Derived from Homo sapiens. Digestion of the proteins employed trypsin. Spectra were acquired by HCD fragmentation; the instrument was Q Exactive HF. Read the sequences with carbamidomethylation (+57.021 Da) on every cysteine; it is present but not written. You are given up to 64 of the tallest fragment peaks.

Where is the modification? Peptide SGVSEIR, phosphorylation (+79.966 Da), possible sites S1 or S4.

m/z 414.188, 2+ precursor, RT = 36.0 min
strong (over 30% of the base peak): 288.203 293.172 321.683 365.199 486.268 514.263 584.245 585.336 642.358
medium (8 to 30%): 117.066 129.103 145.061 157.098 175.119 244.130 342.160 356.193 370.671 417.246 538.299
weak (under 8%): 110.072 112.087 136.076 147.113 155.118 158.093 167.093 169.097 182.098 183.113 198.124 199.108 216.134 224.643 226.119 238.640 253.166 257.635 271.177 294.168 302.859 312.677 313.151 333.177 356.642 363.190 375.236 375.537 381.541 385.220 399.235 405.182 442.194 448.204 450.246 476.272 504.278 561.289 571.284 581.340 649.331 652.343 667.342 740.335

So it is S4: SGVS(ph)EIR. The fragment evidence, b2+ at 145.061, y5++ at 342.160 and y4+ at 584.245, agrees with S4 but not with S1.

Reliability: 0.99
Peak annotations: 175.119 (y1+); 288.203 (y2+); 417.246 (y3+); 584.245 (y4+); 342.160 (y5++); 740.335 (y6+); 370.671 (y6++); 145.061 (b2+); 244.130 (b3+); 158.093 (y1-NH3+); 271.177 (y2-NH3+); 399.235 (y3-H2O+); 486.268 (y4-H3PO4+); 585.336 (y5-H3PO4+); 293.172 (y5-H3PO4++); 642.358 (y6-H3PO4+); 321.683 (y6-H3PO4++); 226.119 (b3-H2O+); 313.151 (b4-H3PO4+); 442.194 (b5-H3PO4+); 117.066 (a2+); 216.134 (a3+); 365.199 (prec-H3PO4++); 405.182 (prec-H2O++); 129.103 (internal GV-CO); 157.098 (internal GV); 112.087 (immonium R-NH3)